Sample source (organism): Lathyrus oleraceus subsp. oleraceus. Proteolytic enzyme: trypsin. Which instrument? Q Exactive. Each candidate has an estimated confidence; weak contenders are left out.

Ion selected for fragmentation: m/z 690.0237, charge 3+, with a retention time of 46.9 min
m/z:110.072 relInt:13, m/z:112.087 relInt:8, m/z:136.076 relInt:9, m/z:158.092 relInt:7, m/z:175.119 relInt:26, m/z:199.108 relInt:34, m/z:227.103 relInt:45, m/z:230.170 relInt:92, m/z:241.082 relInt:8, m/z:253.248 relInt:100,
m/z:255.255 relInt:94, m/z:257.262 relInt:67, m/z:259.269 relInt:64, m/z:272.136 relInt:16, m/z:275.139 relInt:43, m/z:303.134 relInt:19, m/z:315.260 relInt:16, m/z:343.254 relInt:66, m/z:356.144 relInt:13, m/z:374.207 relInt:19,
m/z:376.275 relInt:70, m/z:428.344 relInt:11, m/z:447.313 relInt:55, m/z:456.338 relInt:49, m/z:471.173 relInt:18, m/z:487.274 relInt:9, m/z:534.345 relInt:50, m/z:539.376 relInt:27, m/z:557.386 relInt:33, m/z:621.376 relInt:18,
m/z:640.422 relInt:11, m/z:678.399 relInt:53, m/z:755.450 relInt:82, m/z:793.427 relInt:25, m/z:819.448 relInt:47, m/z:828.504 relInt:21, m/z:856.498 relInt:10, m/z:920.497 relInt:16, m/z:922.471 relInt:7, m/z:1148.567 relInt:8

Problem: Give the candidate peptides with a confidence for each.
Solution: [TMT6plex]-LITM[Oxidation]DTPEEDGSSAK[TMT6plex]
ID confidence: 99%

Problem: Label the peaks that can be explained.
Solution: 230.170: tag ion; 315.260: a1; 343.254: b1; 356.144: int PEE; 376.275: y1; 428.344: a2; 447.313: y2; 456.338: b2; 471.173: int PEED; 534.345: y3; 539.376: b3-H2O; 557.386: b3; 621.376: y4; 640.422: b4-CH4SO; 678.399: y5; 755.450: b5-CH4SO; 793.427: y6; 819.448: b5; 856.498: b6-CH4SO; 920.497: b6; 922.471: y7; 1148.567: y9

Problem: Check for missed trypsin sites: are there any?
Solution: No missed sites.

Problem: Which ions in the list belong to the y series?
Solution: y1, y2, y3, y4, y5, y6, y7 and y9.

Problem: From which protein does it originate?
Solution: Vacuolar-sorting receptor 1 (KIW84_065788, A0A9D4WDZ6, Pisum sativum), residues 131 to 145.